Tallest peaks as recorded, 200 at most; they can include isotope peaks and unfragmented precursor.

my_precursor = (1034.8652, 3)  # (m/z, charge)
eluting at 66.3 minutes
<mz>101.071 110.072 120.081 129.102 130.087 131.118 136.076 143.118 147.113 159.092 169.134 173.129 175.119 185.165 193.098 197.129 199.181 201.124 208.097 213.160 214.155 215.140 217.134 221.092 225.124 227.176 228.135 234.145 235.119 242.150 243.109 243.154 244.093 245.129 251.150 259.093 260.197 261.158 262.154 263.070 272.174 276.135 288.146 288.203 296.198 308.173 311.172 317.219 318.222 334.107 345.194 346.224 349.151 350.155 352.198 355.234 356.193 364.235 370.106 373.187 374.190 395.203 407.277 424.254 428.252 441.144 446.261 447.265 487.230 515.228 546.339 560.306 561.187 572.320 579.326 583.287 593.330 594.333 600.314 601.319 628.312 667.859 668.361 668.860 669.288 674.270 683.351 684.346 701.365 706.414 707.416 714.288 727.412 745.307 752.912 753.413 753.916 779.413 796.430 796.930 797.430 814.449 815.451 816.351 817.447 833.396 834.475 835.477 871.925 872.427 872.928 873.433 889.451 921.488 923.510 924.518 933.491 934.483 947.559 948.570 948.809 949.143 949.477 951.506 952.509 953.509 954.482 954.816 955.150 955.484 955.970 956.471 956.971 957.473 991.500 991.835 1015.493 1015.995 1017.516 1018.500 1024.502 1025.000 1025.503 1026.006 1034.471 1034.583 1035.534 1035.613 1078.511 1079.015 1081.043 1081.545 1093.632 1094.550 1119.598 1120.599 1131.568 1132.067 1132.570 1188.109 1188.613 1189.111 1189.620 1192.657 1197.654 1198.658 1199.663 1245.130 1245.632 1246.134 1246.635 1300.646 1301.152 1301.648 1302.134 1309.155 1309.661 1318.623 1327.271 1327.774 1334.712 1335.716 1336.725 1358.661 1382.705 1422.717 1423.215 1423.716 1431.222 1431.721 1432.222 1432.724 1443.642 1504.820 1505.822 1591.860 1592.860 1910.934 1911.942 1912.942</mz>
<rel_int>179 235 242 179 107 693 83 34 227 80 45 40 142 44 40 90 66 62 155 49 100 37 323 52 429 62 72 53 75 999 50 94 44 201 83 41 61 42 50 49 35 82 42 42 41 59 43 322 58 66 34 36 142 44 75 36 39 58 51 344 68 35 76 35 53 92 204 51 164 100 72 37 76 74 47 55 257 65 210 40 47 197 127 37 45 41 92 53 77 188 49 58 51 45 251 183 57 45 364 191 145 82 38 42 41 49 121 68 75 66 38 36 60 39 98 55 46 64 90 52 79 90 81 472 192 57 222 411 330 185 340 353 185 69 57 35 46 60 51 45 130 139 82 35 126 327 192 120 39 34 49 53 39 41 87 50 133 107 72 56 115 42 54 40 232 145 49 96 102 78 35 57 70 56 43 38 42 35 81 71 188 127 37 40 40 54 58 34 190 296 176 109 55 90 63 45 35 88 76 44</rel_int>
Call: IQPFQNLTLHPAC[Trioxidation]SGLHYSLQLFEGLK
Conf.: very likely
Modifications: trioxidation on C13
Formula: C141H216N36O41S
Cleavages seen: 22 of 26
Neutral mass: 3101.574 Da
Order not fixed by the main ion series: I1-Q2, P11-A12, G15-L16, Y18-S19
Assignments: 101.071 -> Q immonium, 110.072 -> H immonium, 120.081 -> F immonium, 129.102 -> y1-H2O+, 130.087 -> y1-NH3+, 136.076 -> Y immonium, 147.113 -> y1+, 173.129 -> int. SL-CO, 197.129 -> int. LT-H2O, 201.124 -> int. SL, 214.155 -> a2+, 215.140 -> int. LT, 217.134 -> int. PF-CO, 225.124 -> b2-NH3+, 228.135 -> int. NL, 235.119 -> int. HP, 242.150 -> b2+, 243.109 -> int. QN, 243.154 -> b2+ 13C, 245.129 -> int. PF, 251.150 -> int. LH, 260.197 -> y2+, 261.158 -> int. LF, 276.135 -> int. FQ, 308.173 -> int. GLH, 317.219 -> y3+, 318.222 -> y3+ 13C, 345.194 -> y6-NH3++, 352.198 -> int. TLH, 355.234 -> int. LQL, 356.193 -> int. QNL, 373.187 -> int. QPF, 374.190 -> int. QPF 13C, 395.203 -> int. SGLH, 428.252 -> y4-H2O+, 446.261 -> y4+, 447.265 -> y4+ 13C, 487.230 -> int. PFQN, 593.330 -> y5+, 594.333 -> y5+ 13C, 600.314 -> int. PFQNL, 601.319 -> int. PFQNL 13C, 667.859 -> y11++, 668.361 -> y11++ 13C, 668.860 -> y11++ 13C2, 701.365 -> int. PFQNLT, 706.414 -> y6+, 707.416 -> y6+ 13C, 752.912 -> y13++, 753.413 -> y13++ 13C, 753.916 -> y13++ 13C2, 796.430 -> y14++, 796.930 -> y14++ 13C, 797.430 -> y14++ 13C2, 817.447 -> y7-NH3+, 834.475 -> y7+, 835.477 -> y7+ 13C, 871.925 -> y15++, 872.427 -> y15++ 13C, 872.928 -> y15++ 13C2, 873.433 -> y15++ 13C3, 947.559 -> y8+, 948.570 -> y8+ 13C, 954.482 -> y25+++, 954.816 -> y25+++ 13C, 955.150 -> y25+++ 13C2, 955.484 -> y25+++ 13C3, 955.970 -> y17++, 956.471 -> y17++ 13C, 956.971 -> y17++ 13C2, 957.473 -> y17++ 13C3, 1015.493 -> y18-H2O++, 1015.995 -> y18-H2O++ 13C, 1024.502 -> y18++, 1025.000 -> y18++ 13C, 1025.503 -> y18++ 13C2, 1026.006 -> y18++ 13C3, 1078.511 -> b19++, 1079.015 -> b19++ 13C, 1081.043 -> y19++, 1081.545 -> y19++ 13C, 1131.568 -> y20++, 1132.067 -> y20++ 13C, 1132.570 -> y20++ 13C2, 1188.109 -> y21++, 1188.613 -> y21++ 13C, 1189.111 -> y21++ 13C2, 1189.620 -> y21++ 13C3, 1192.657 -> b10+, 1197.654 -> y10+, 1198.658 -> y10+ 13C, 1199.663 -> y10+ 13C2, 1245.130 -> y22++, 1245.632 -> y22++ 13C, 1246.134 -> y22++ 13C2, 1246.635 -> y22++ 13C3, 1300.646 -> y23-NH3++, 1301.152 -> y23-NH3++ 13C, 1301.648 -> y23-NH3++ 13C2, 1309.155 -> y23++, 1309.661 -> y23++ 13C, 1334.712 -> y11+, 1335.716 -> y11+ 13C, 1336.725 -> y11+ 13C2, 1382.705 -> y24++, 1422.717 -> y25-NH3++, 1423.215 -> y25-NH3++ 13C, 1423.716 -> y25-NH3++ 13C2, 1431.222 -> y25++, 1431.721 -> y25++ 13C, 1432.222 -> y25++ 13C2, 1432.724 -> y25++ 13C3, 1504.820 -> y13+, 1505.822 -> y13+ 13C, 1591.860 -> y14+, 1592.860 -> y14+ 13C, 1910.934 -> y17+, 1911.942 -> y17+ 13C, 1912.942 -> y17+ 13C2

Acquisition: Organism(s): Mus musculus. Conditions of this sample: strain: T. gondii ME49 expressing GFP and luciferase; material: bone marrow-derived dendritic cells; treatment: Toxoplasma gondii infection; time: 2 h post-infection. Peptides were produced with trypsin as the protease. Data were collected with HCD fragmentation on Q Exactive HF.